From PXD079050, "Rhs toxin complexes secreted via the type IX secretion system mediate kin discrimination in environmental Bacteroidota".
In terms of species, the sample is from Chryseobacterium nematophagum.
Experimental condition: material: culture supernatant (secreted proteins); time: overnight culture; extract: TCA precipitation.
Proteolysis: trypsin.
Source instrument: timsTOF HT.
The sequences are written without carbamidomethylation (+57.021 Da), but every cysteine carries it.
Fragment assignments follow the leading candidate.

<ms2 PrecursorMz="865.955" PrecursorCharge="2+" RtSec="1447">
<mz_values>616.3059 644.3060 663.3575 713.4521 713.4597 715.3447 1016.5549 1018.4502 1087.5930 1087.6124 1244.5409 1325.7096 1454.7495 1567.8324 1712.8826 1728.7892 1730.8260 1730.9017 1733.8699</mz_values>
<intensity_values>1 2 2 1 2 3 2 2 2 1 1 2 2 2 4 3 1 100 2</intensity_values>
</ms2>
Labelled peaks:
616.3059  a5
644.3060  b5
663.3575  y12^2
713.4521  y6
715.3447  b6
1016.5549  y9
1018.4502  b9
1087.5930  y10
1244.5409  b11
1325.7096  y12
1454.7495  y13
1567.8324  y14
1730.9017  precursor
Suggested sequence: YLETHASSEPEVLKK - 99%
Mods: none; Elemental formula: C77H123N19O26; Theoretical neutral mass: 1729.8887 Da; Share of listed intensity explained: 90%; Backbone bonds with an ion: 7 of 14; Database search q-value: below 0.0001; Stretches of unproven order: T4-H5, S7-E9, P10-E11, V12-K15